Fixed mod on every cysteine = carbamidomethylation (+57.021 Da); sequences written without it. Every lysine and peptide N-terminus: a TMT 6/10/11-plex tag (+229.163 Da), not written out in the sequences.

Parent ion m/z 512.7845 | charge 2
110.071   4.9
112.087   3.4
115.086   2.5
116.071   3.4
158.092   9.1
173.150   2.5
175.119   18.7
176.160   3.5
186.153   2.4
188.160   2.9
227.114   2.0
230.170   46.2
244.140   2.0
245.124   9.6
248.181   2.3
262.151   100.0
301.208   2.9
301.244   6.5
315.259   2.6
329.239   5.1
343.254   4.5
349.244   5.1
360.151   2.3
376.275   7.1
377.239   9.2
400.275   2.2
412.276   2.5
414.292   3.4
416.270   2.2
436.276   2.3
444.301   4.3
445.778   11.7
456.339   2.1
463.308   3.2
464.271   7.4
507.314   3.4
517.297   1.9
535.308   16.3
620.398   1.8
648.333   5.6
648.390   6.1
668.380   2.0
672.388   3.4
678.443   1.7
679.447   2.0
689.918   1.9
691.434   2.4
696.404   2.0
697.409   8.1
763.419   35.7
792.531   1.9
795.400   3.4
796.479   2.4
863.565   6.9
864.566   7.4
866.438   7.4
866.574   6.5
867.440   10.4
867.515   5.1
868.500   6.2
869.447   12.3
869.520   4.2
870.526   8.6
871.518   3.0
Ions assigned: 175.119 -> y1+ +R; 262.151 -> y2+ +S; 648.333 -> y6+; 377.239 -> b1+ +F; 464.271 -> b2+ +S; 535.308 -> b3+ +A; 648.390 -> b4+ +L; 763.419 -> b5+ +D; 158.092 -> y1-NH3+; 244.140 -> y2-H2O+; 245.124 -> y2-NH3+; 360.151 -> y3-NH3+; 517.297 -> b3-H2O+; 349.244 -> a1+; 436.276 -> a2+; 507.314 -> a3+; 620.398 -> a4+; 112.087 -> imm(R-NH3); 230.170 -> tag ion
Best match: FSALDSR - confident, 99%
Modifications: only the fixed ones
Molecular formula: C42[13C]4H74N11[15N]O14
Calculated monoisotopic mass: 1023.5552 Da
Intensity explained: 59%
Backbone bonds with an ion: 6 of 6

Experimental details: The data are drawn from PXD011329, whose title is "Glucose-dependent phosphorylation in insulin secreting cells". In terms of species, the sample is from Rattus norvegicus. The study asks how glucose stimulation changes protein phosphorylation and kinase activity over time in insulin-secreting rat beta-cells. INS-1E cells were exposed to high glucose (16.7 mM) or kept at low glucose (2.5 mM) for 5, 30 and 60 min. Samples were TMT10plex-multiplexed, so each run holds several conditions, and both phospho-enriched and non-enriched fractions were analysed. Experimental condition: strain: INS-1E; material: cell lysate; medium: Krebs-Ringer bicarbonate HEPES buffer; multiplexed conditions: high glucose 16.7 mM and low glucose 2.5 mM at 5, 30 and 60 min. The enzyme used for digestion was trypsin. MS/MS acquired on LTQ Orbitrap Elite.